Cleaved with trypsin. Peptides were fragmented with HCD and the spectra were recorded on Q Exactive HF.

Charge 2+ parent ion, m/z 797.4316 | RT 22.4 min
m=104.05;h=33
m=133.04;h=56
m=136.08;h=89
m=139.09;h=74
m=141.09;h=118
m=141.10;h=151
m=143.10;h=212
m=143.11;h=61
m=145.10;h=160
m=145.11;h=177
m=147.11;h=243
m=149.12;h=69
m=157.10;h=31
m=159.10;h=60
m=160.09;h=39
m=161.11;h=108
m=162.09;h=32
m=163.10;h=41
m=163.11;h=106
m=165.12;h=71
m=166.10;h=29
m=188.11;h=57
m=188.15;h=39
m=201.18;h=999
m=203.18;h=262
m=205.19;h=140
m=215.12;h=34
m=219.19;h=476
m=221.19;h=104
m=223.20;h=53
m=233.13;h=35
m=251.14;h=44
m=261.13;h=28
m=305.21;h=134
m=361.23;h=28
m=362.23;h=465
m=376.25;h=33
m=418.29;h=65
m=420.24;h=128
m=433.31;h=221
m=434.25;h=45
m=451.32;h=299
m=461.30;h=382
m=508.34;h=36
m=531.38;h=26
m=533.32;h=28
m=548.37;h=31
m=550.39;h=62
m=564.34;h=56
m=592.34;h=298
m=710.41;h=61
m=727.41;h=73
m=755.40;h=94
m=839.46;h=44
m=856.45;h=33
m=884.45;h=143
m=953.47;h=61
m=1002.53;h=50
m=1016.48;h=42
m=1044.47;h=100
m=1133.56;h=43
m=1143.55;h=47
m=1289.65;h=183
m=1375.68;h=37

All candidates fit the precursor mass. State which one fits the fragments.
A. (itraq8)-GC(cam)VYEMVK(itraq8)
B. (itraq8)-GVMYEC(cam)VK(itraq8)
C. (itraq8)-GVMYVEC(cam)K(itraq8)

It's B: (itraq8)-GVMYEC(cam)VK(itraq8). The matched b and y ions number 5 for A, 14 for B and 10 for C.

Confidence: confident
Peak labels:
362.23,b1
461.30,b2
451.32,y1
592.34,b3
433.31,a2
884.45,b5
305.21,tag ion
420.24,y4 2+
1044.47,b6
755.40,b4
136.08,immonium Y
727.41,a4
550.39,y2
710.41,y3
133.04,immonium C(cam)
564.34,a3
1002.53,y5
1143.55,b7
839.46,y4
1133.56,y6
1016.48,a6
104.05,immonium M
856.45,a5